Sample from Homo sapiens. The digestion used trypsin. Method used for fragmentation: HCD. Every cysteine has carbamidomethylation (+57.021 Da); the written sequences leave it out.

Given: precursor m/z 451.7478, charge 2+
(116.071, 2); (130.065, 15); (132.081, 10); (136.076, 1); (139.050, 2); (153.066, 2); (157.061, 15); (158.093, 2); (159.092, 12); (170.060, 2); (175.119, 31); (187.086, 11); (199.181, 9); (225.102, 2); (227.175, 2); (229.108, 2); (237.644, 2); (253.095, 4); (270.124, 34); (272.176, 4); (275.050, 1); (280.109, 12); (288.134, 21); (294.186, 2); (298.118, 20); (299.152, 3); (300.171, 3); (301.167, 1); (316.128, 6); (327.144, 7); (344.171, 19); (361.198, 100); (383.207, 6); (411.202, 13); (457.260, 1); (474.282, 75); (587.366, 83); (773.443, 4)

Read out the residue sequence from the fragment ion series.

Precursor at m/z 451.7478 and 2+, hence neutral mass 901.481 Da.

y ladder (C-terminus first), start = water + proton (19.018):
y1 175.119: +156.101 = R
y2 361.198: +186.079 = W
y3 474.282: +113.084 = L/I
y4 587.366: +113.084 = L/I
y5 773.443: +186.077 = W
The gap from the last y ion to the whole peptide (MH+) is 129.05, which corresponds to E

The peptide that matches is EWLIWR, with a calculated mass of 901.481 Da. The masses do not tell L from I, so that choice is not read from the ladders.

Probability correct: 0.99
Peak assignments: 158.093 [y1-17] | 159.092 [immonium W] | 175.119 [y1] | 199.181 [internal LI-28] | 227.175 [internal LI] | 272.176 [internal WL-28] | 288.134 [a2] | 294.186 [y4^2+] | 298.118 [b2-18] | 300.171 [internal WL] | 316.128 [b2] | 344.171 [y2-17] | 361.198 [y2] | 411.202 [b3-18] | 457.260 [y3-17] | 474.282 [y3] | 587.366 [y4] | 773.443 [y5]